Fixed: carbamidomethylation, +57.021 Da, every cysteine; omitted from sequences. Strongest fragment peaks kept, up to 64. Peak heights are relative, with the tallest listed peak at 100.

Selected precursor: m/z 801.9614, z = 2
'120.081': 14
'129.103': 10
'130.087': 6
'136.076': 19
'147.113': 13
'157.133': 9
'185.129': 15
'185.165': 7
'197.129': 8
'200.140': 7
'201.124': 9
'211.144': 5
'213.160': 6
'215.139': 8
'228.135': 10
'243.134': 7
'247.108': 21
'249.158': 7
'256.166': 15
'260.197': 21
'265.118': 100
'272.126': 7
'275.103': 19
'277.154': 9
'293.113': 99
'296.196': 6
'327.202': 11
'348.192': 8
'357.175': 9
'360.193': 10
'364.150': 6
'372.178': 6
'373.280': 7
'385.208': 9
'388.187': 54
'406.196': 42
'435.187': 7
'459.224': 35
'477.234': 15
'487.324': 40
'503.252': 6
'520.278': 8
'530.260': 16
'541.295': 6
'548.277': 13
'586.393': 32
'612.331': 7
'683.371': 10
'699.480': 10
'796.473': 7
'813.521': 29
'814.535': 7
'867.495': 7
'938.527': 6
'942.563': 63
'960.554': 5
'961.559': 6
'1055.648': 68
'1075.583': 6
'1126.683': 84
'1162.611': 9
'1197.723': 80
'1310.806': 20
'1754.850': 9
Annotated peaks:
y1 +K	147.113
y2 +L	260.197
y3 +I	373.280
y4 +N	487.324
y5 +V	586.393
y6 +I	699.480
y7 +N	813.521
y8 +E	942.563
y9 +L	1055.648
y10 +A	1126.683
y11 +A	1197.723
y12 +L	1310.806
b2 +EY	293.113
b3 +L	406.196
b4 +A	477.234
b5 +A	548.277
y1-H2O	129.103
y1-NH3	130.087
b2-H2O	275.103
b3-H2O	388.187
b4-H2O	459.224
b5-H2O	530.260
a2	265.118
a5	520.278
internal-LA-CO	157.133
internal-LA	185.129
internal-IV-CO	185.165
internal-NI-CO	200.140
internal-IV	213.160
internal-LE-CO	215.139
internal-NI	228.135
internal-LE	243.134
internal-YL-CO	249.158
internal-LAA	256.166
internal-YL	277.154
internal-NIV	327.202
internal-YLA	348.192
internal-LEN	357.175
internal-AALE	385.208
Y immonium	136.076
Ranked matches:
- EYLAALENIVNILK [0.99]
Molecular formula: C74H123N17O22; Theoretical neutral mass: 1601.9029 Da; Share of listed intensity explained: 85%; Bond coverage: 12 of 13; Source protein: Glycolipid transfer protein domain-containing protein (SMACR_01205, A0A8S8ZVZ2); Protein positions: 183-196; Taxon: Sordaria macrospora; Precursor neutral mass: 1601.908 Da

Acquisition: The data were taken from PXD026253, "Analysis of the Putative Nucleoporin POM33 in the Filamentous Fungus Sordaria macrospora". Organism: Sordaria macrospora. The sample: material: mycelium; medium: biomalt maize medium (BMM), liquid; time: 3 days growth; extract: anti-TagRFP-T pulldown, in-gel tryptic digest. Enzyme used for proteolysis: trypsin. Analysis was carried out on Q Exactive HF. Note that fragments of known charge are reported as if singly charged.